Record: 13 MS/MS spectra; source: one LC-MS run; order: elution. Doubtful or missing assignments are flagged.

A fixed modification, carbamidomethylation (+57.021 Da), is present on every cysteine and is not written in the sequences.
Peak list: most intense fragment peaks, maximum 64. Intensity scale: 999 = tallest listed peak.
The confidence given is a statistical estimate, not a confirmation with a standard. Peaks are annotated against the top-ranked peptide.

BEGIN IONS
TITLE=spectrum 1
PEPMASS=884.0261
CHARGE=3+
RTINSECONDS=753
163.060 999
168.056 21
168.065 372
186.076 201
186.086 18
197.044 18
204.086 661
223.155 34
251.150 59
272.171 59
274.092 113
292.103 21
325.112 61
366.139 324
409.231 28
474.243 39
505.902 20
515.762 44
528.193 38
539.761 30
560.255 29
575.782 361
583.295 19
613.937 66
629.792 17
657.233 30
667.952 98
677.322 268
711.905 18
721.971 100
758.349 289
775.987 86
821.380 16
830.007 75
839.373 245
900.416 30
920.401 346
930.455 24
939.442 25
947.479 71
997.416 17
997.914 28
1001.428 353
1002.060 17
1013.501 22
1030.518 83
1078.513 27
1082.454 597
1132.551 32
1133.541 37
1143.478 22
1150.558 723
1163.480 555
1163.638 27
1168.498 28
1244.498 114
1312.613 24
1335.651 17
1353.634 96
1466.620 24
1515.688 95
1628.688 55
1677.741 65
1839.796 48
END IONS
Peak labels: 272.171 is y2 | 409.231 is y3 | 583.295 is y5 | 251.150 is b2 | 223.155 is a2 | 168.065 is HexNAc-2H2O oxonium | 186.076 is HexNAc-H2O oxonium | 204.086 is HexNAc oxonium | 366.139 is HexHexNAc oxonium | 474.243 is Y0²⁺ | 505.902 is Y3³⁺ | 528.193 is Hex2HexNAc oxonium | 575.782 is Y1²⁺ | 613.937 is Y5³⁺ | 677.322 is Y2²⁺ | 758.349 is Y3²⁺ | 839.373 is Y4²⁺ | 920.401 is Y5²⁺ | 947.479 is Y0 | 1150.558 is Y1 | 1353.634 is Y2 | 1515.688 is Y3 | 1677.741 is Y4 | 1839.796 is Y5
Sequence: HLNSSHPR, glycosylated (about 1703 Da of glycan, composition uncertain) [good]

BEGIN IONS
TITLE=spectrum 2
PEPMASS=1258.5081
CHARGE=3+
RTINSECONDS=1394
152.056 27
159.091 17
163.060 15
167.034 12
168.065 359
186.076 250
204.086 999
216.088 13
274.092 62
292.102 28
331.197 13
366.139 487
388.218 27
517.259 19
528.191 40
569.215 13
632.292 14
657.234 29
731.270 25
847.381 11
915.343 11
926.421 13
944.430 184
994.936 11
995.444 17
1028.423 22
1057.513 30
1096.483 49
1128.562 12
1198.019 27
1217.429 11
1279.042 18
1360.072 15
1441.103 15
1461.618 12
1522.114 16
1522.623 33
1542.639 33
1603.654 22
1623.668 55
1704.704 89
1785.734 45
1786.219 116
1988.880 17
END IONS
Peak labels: 331.197 is y3 | 388.218 is y4 | 517.259 is y5 | 632.292 is y6 | 847.381 is y8 | 944.430 is y9 | 1057.513 is y10 | 1128.562 is y11 | 926.421 is y9-H2O | 915.343 is b8-NH3 | 1028.423 is b9-NH3 | 168.065 is HexNAc-2H2O oxonium | 186.076 is HexNAc-H2O oxonium | 204.086 is HexNAc oxonium | 366.139 is HexHexNAc oxonium | 528.191 is Hex2HexNAc oxonium | 994.936 is Y0²⁺ | 1096.483 is Y1²⁺ | 1198.019 is Y2²⁺ | 1279.042 is Y3²⁺ | 1360.072 is Y4²⁺ | 1441.103 is Y5²⁺ | 1988.880 is Y0 | 159.091 is imm. W | 995.444 is Y0²⁺ iso1
Sequence: WNNTGCQALPSQDEGPSK plus an N-glycan near 1785 Da; its composition is open [good]

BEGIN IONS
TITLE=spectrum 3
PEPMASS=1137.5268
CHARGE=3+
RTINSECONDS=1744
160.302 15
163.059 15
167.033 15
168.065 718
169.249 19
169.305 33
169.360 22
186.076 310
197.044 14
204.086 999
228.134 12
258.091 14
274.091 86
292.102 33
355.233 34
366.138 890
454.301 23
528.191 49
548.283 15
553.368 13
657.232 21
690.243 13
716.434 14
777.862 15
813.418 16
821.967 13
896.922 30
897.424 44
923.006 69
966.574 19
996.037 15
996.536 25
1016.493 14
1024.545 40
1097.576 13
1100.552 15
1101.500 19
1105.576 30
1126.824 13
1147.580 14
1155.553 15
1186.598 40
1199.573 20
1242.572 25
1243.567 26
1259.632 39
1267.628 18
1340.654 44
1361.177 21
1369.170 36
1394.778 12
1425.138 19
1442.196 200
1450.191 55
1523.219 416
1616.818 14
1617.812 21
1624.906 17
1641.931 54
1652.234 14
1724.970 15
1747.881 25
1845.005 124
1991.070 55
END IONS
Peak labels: 813.418 is y7 | 355.233 is b3 | 454.301 is b4 | 553.368 is b5 | 716.434 is b6 | 966.574 is b8 | 1394.778 is b12 | 168.065 is HexNAc-2H2O oxonium | 186.076 is HexNAc-H2O oxonium | 204.086 is HexNAc oxonium | 366.138 is HexHexNAc oxonium | 528.191 is Hex2HexNAc oxonium | 923.006 is Y1²⁺ | 996.037 is Y1+Fuc²⁺ | 1024.545 is Y2²⁺ | 1097.576 is Y2+Fuc²⁺ | 1105.576 is Y3²⁺ | 1186.598 is Y4²⁺ | 1267.628 is Y5²⁺ | 1641.931 is Y0 | 1845.005 is Y1 | 1991.070 is Y1+Fuc | 228.134 is internal QV | 996.536 is Y1+Fuc²⁺ iso1
Sequence: LLQVVYLHSNNITK, glycosylated (about 1769 Da of glycan, composition uncertain) [good]

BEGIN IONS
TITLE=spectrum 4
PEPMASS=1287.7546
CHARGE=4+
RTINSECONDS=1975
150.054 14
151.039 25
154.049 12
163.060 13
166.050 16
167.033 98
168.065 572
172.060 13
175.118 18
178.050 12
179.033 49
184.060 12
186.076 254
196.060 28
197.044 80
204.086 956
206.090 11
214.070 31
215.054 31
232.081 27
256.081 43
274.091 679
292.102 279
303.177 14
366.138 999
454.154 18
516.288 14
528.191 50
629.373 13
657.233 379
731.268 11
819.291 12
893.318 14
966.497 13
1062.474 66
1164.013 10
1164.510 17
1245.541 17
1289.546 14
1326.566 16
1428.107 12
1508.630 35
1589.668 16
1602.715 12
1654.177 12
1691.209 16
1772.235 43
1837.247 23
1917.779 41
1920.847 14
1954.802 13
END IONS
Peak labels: none
Sequence: unknown

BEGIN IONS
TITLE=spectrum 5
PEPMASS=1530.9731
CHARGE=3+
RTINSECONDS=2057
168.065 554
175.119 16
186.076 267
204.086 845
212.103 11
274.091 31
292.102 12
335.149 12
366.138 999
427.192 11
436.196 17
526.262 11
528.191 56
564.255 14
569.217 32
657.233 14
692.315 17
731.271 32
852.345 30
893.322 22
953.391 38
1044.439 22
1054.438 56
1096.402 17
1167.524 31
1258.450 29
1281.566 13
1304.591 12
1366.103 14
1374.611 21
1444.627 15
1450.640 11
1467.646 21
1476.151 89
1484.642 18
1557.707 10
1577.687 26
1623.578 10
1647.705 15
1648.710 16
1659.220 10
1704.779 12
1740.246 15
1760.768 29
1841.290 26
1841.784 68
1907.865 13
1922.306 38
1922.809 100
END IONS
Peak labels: 175.119 is y1 | 335.149 is y2 | 436.196 is y3 | 564.255 is y4 | 692.315 is y5 | 852.345 is y6 | 953.391 is y7 | 1054.438 is y8 | 1167.524 is y9 | 1281.566 is y10 | 1444.627 is y11 | 1557.707 is y12 | 1704.779 is y13 | 1044.439 is b10 | 1304.591 is b12 | 1467.646 is b13 | 1450.640 is b13-NH3 | 168.065 is HexNAc-2H2O oxonium | 186.076 is HexNAc-H2O oxonium | 204.086 is HexNAc oxonium | 274.091 is NeuAc-H2O oxonium | 292.102 is NeuAc oxonium | 366.138 is HexHexNAc oxonium | 528.191 is Hex2HexNAc oxonium | 657.233 is HexHexNAcNeuAc oxonium | 1374.611 is Y0²⁺ | 1476.151 is Y1²⁺ | 1577.687 is Y2²⁺ | 212.103 is internal PN | 427.192 is internal PNSQ | 526.262 is internal PNSQV
Sequence: DVGSCPNSQVFLYNLTTCQQTCR with an N-glycan of about 1841 Da, composition not settled, taking the precursor as the M+2 isotope peak [good]

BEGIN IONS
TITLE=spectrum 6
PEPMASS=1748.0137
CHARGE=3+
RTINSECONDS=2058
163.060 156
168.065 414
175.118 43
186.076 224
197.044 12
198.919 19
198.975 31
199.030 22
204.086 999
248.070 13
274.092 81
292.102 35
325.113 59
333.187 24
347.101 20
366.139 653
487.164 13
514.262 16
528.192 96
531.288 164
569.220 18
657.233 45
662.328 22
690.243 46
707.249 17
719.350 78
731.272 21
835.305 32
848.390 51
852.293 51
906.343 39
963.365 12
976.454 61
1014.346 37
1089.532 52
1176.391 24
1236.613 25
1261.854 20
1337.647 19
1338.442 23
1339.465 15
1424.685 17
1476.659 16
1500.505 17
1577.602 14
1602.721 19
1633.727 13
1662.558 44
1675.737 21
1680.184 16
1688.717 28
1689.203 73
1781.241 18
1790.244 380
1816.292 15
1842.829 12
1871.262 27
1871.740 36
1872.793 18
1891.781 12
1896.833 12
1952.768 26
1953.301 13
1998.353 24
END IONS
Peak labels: 175.118 is y1 | 333.187 is y3 | 531.288 is y5 | 662.328 is y6 | 719.350 is y7 | 848.390 is y8 | 976.454 is y9 | 1089.532 is y10 | 1236.613 is y11 | 1337.647 is y12 | 1424.685 is y13 | 248.070 is b2 | 707.249 is b6 | 835.305 is b7 | 906.343 is b8 | 963.365 is b9 | 1577.602 is b14 | 514.262 is y5-NH3 | 168.065 is HexNAc-2H2O oxonium | 186.076 is HexNAc-H2O oxonium | 204.086 is HexNAc oxonium | 366.139 is HexHexNAc oxonium | 528.192 is Hex2HexNAc oxonium | 1790.244 is Y1²⁺ | 1891.781 is Y2²⁺ | 347.101 is internal CGE
Sequence: SCGECIQAGPNCGWCTNSTFLQEGMPTSAR carrying about 1865 Da of N-glycan of unsettled composition, taking the precursor as the M+1 isotope peak [good]

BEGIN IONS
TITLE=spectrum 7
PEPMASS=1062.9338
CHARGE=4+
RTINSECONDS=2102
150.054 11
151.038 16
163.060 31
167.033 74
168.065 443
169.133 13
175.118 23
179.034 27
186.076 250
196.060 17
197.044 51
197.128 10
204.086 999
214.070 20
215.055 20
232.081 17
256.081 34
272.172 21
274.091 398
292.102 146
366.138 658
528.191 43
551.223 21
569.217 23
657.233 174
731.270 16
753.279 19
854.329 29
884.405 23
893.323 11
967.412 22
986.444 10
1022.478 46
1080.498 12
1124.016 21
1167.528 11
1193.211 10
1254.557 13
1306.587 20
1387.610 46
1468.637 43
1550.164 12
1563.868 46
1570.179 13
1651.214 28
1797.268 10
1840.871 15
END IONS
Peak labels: 175.118 is y1 | 551.223 is y4 | 753.279 is y6 | 854.329 is y7 | 967.412 is y8 | 1080.498 is y9 | 1167.528 is y10 | 1254.557 is y11 | 168.065 is HexNAc-2H2O oxonium | 186.076 is HexNAc-H2O oxonium | 204.086 is HexNAc oxonium | 274.091 is NeuAc-H2O oxonium | 292.102 is NeuAc oxonium | 366.138 is HexHexNAc oxonium | 528.191 is Hex2HexNAc oxonium | 657.233 is HexHexNAcNeuAc oxonium | 1022.478 is Y1²⁺ | 1124.016 is Y2²⁺ | 1840.871 is Y0 | 169.133 is internal PV-CO | 197.128 is internal PV
Sequence: YLPVN[+2407.8518]SSLLTSDCSER [good]

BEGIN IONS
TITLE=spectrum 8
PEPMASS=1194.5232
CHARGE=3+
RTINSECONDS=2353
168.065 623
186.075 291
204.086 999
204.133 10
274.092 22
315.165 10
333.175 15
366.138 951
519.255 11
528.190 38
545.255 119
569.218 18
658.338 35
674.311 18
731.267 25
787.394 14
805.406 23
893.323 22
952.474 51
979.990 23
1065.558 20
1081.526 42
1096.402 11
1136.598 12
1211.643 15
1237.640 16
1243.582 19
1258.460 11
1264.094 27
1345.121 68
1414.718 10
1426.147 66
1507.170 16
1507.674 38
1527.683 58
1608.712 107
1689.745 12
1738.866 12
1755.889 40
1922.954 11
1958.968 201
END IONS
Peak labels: 204.133 is y2 | 333.175 is y3 | 545.255 is y5 | 658.338 is y6 | 805.406 is y7 | 952.474 is y8 | 1065.558 is y9 | 1136.598 is y10 | 1237.640 is y11 | 519.255 is b5 | 1211.643 is b11 | 315.165 is y3-H2O | 674.311 is b7-NH3 | 787.394 is b8-NH3 | 1081.526 is b10-NH3 | 168.065 is HexNAc-2H2O oxonium | 186.075 is HexNAc-H2O oxonium | 204.086 is HexNAc oxonium | 366.138 is HexHexNAc oxonium | 528.190 is Hex2HexNAc oxonium | 979.990 is Y1²⁺ | 1243.582 is Y4²⁺ | 1755.889 is Y0 | 1958.968 is Y1
Sequence: YLGN[+1825.6610]ATAIFFLPDEGK [good]

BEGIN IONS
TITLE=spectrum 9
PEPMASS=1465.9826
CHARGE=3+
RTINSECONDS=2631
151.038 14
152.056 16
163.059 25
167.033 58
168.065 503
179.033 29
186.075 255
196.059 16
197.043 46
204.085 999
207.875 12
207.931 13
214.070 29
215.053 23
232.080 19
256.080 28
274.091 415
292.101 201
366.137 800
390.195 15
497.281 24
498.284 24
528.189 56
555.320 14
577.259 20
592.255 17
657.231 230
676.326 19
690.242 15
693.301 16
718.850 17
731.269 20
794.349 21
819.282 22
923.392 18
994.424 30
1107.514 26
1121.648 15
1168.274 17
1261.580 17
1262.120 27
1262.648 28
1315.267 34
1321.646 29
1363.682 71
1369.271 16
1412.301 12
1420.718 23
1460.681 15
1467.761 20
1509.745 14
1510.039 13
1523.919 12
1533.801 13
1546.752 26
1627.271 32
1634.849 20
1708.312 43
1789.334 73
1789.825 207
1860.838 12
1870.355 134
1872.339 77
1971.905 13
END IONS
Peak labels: 390.195 is y3 | 592.255 is y5 | 693.301 is y6 | 794.349 is y7 | 923.392 is y8 | 994.424 is y9 | 1107.514 is y10 | 1321.646 is y12 | 1420.718 is y13 | 1533.801 is y14 | 1634.849 is y15 | 577.259 is b5 | 676.326 is b6 | 168.065 is HexNAc-2H2O oxonium | 186.075 is HexNAc-H2O oxonium | 204.085 is HexNAc oxonium | 274.091 is NeuAc-H2O oxonium | 292.101 is NeuAc oxonium | 366.137 is HexHexNAc oxonium | 528.189 is Hex2HexNAc oxonium | 657.231 is HexHexNAcNeuAc oxonium | 1363.682 is Y1²⁺ | 1627.271 is Y4²⁺ | 1708.312 is Y5²⁺
Sequence: ADDKFVNVTIVTILAETTSDNEK, glycosylated (about 1873 Da of glycan, composition uncertain) [good]

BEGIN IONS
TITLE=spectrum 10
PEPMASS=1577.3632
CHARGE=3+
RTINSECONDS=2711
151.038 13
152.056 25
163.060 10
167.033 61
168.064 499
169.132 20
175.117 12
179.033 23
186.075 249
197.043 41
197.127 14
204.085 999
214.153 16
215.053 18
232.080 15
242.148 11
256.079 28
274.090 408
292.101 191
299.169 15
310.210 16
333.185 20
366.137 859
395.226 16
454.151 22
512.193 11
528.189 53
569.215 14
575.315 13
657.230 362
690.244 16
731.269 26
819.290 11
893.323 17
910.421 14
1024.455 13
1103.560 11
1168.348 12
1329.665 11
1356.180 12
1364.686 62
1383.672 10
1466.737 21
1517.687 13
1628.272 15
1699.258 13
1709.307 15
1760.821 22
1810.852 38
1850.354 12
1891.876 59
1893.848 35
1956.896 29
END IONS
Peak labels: 175.117 is y1 | 333.185 is y3 | 242.148 is b2 | 299.169 is b3 | 575.315 is b5 | 395.226 is b4-NH3 | 214.153 is a2 | 168.064 is HexNAc-2H2O oxonium | 186.075 is HexNAc-H2O oxonium | 204.085 is HexNAc oxonium | 274.090 is NeuAc-H2O oxonium | 292.101 is NeuAc oxonium | 366.137 is HexHexNAc oxonium | 528.189 is Hex2HexNAc oxonium | 657.230 is HexHexNAcNeuAc oxonium | 1364.686 is Y1²⁺ | 1628.272 is Y4²⁺ | 1709.307 is Y5²⁺ | 169.132 is internal PV-CO | 197.127 is internal PV | 310.210 is internal PVL
Sequence: QIGLYPVLVIDSSGYVNPNYTGR plus an N-glycan near 2205 Da; its composition is open [good]

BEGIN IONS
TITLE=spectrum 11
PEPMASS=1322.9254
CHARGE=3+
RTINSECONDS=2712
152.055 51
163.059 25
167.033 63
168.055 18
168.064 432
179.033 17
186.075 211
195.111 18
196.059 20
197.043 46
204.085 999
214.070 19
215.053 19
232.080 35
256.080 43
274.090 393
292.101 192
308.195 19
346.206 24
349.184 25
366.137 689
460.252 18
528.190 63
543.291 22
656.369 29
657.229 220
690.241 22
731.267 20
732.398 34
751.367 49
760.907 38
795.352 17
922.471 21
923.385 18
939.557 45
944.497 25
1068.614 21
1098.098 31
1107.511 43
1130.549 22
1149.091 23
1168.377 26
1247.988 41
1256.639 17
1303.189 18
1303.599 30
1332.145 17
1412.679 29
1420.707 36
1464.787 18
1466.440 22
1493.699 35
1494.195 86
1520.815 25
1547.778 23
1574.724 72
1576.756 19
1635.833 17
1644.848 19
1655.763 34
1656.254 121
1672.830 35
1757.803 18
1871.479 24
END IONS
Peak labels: 923.385 is y8 | 1107.511 is y10 | 1420.707 is y13 | 460.252 is b4 | 543.291 is b5-H2O | 656.369 is b6-H2O | 168.064 is HexNAc-2H2O oxonium | 186.075 is HexNAc-H2O oxonium | 204.085 is HexNAc oxonium | 274.090 is NeuAc-H2O oxonium | 292.101 is NeuAc oxonium | 366.137 is HexHexNAc oxonium | 528.190 is Hex2HexNAc oxonium | 657.229 is HexHexNAcNeuAc oxonium | 1149.091 is Y1²⁺ | 1412.679 is Y4²⁺ | 1493.699 is Y5²⁺ | 1494.195 is Y5²⁺ iso1
Sequence: FVN[+1872.6505]VTIVTILAETTSDNEK [good]

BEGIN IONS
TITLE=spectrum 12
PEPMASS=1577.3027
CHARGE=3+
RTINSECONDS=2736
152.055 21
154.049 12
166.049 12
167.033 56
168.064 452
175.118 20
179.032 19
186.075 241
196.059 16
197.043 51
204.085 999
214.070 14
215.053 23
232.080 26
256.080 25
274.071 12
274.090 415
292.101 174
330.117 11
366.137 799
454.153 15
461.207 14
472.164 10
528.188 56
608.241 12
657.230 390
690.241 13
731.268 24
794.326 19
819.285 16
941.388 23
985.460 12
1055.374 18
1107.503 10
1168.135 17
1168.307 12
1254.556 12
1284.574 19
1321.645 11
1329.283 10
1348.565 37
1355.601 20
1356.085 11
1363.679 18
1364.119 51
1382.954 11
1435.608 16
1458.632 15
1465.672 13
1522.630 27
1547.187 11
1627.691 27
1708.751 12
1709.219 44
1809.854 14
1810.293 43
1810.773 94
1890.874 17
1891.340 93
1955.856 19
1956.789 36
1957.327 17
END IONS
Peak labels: none
Sequence: not identified

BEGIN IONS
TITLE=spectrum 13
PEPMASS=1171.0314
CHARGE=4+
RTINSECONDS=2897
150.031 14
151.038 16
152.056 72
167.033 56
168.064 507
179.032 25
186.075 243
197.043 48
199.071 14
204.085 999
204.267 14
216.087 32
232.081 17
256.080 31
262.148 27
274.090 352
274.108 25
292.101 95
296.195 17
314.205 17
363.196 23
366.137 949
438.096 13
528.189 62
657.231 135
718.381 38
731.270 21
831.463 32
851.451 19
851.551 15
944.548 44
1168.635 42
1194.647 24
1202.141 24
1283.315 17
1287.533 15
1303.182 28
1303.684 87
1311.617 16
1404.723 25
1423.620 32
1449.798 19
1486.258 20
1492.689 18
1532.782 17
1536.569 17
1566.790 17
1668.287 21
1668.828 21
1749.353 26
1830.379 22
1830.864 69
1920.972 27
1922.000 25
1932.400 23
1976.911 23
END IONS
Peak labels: 262.148 is y2 | 363.196 is y3 | 718.381 is y6 | 831.463 is y7 | 944.548 is y8 | 1449.798 is y13 | 314.205 is b3 | 296.195 is b3-H2O | 168.064 is HexNAc-2H2O oxonium | 186.075 is HexNAc-H2O oxonium | 204.085 is HexNAc oxonium | 274.090 is NeuAc-H2O oxonium | 292.101 is NeuAc oxonium | 366.137 is HexHexNAc oxonium | 528.189 is Hex2HexNAc oxonium | 657.231 is HexHexNAcNeuAc oxonium | 1303.182 is Y1²⁺ | 1404.723 is Y2²⁺
Sequence: LSLLEEPGN[+2278.8092]GTFTVILNQLTSR [good]

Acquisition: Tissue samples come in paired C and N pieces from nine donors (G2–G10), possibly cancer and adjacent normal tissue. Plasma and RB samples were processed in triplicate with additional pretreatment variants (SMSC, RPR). Peptides were produced with trypsin as the protease. The fragments were produced by HCD.